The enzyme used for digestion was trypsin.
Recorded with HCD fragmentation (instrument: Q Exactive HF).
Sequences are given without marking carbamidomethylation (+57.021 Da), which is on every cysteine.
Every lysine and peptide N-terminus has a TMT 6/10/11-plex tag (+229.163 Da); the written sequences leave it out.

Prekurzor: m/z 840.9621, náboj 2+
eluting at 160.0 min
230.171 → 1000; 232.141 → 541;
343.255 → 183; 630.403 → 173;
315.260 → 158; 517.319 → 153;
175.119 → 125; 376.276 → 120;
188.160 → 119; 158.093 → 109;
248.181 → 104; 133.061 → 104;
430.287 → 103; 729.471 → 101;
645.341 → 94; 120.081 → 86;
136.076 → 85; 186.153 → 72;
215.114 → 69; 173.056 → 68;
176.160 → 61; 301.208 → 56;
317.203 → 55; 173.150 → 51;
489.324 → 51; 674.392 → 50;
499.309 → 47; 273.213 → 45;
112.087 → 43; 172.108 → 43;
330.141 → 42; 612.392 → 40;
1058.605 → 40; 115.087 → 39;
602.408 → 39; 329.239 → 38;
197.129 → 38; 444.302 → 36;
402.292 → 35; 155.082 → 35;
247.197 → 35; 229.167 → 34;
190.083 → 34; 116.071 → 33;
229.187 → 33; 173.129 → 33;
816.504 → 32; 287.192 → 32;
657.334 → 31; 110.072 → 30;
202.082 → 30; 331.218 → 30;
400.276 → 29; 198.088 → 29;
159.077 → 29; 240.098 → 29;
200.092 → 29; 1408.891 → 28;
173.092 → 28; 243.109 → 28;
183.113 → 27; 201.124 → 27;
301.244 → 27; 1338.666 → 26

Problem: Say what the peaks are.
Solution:
| m/z | ion |
|---|---|
| 112.087 | immonium R-NH3 |
| 136.076 | immonium Y |
| 158.093 | y1-NH3 |
| 173.056 | internal DG |
| 173.129 | internal SL-CO |
| 175.119 | y1 |
| 183.113 | internal SL-H2O |
| 201.124 | internal SL |
| 202.082 | internal SN |
| 215.114 | y2-NH3 |
| 230.171 | whole tag |
| 232.141 | y2 |
| 243.109 | internal NQ |
| 315.260 | a1 |
| 330.141 | y3-NH3 |
| 343.255 | b1 |
| 402.292 | a2 |
| 430.287 | b2 |
| 489.324 | a3 |
| 499.309 | b3-H2O |
| 517.319 | b3 |
| 602.408 | a4 |
| 612.392 | b4-H2O |
| 630.403 | b4 |
| 729.471 | b5 |
| 816.504 | b6 |
| 1058.605 | b8 |
| 1338.666 | y12 |

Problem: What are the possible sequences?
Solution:
  LSSLVSNQIYDGR, probability 99%